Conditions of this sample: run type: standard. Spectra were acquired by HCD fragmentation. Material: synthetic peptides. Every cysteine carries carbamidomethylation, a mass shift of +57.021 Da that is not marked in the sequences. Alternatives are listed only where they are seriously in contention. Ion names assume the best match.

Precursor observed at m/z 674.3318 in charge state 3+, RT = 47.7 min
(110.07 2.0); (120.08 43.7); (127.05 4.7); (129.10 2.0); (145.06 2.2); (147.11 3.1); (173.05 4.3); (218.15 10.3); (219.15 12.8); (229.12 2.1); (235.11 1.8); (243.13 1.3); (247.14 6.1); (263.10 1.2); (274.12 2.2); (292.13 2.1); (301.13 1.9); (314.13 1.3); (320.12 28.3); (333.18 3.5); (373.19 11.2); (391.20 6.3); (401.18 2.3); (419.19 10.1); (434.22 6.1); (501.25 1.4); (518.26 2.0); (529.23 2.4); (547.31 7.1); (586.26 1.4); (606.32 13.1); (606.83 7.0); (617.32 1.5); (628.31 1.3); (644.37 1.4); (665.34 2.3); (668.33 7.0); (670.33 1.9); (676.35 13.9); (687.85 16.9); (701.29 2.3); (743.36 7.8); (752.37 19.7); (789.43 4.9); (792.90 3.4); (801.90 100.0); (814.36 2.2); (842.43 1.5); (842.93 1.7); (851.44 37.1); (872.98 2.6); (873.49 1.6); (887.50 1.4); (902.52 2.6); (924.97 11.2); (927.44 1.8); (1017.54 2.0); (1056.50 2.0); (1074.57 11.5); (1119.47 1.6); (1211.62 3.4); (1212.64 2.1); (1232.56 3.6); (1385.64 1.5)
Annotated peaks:
| m/z | ion |
|---|---|
| 110.07 | H immonium |
| 120.08 | F immonium |
| 129.10 | y1-H2O+ |
| 145.06 | a2+ |
| 147.11 | y1+ |
| 173.05 | b2+ |
| 218.15 | y2+ |
| 219.15 | internal-FV-CO |
| 229.12 | internal-VE |
| 235.11 | internal-DF-CO |
| 243.13 | internal-IE |
| 247.14 | internal-FV |
| 263.10 | internal-DF |
| 292.13 | a3+ |
| 301.13 | internal-YH |
| 320.12 | b3+ |
| 333.18 | y3+ |
| 391.20 | a4+ |
| 401.18 | b4-H2O+ |
| 419.19 | b4+ |
| 434.22 | y4+ |
| 518.26 | b5+ |
| 529.23 | internal-VEYH |
| 547.31 | y5+ |
| 606.32 | y11++ |
| 668.33 | precursor-H2O+++ |
| 676.35 | y6+ |
| 687.85 | y12++ |
| 743.36 | y13-H2O++ |
| 752.37 | y13++ |
| 789.43 | y7+ |
| 792.90 | y14-H2O++ |
| 801.90 | y14++ |
| 842.43 | y15-H2O++ |
| 842.93 | y15-H2O++ isotope |
| 851.44 | y15++ |
| 902.52 | y8+ |
| 924.97 | y16++ |
| 1017.54 | y9+ |
| 1074.57 | y10+ |
| 1119.47 | b10+ |
| 1211.62 | y11+ |
| 1232.56 | b11+ |
Peptide matches:
1. GDFVVEYHGDLIEITDAK [near certain]
PTMs: none | Calculated monoisotopic mass: 2019.9789 Da | Precursor mass error: -2.7 ppm | Matched intensity: 89% | Cleavages seen: 16 of 17 | Neutral mass: 2019.974 Da | Residues whose order the peaks leave open: G1-D2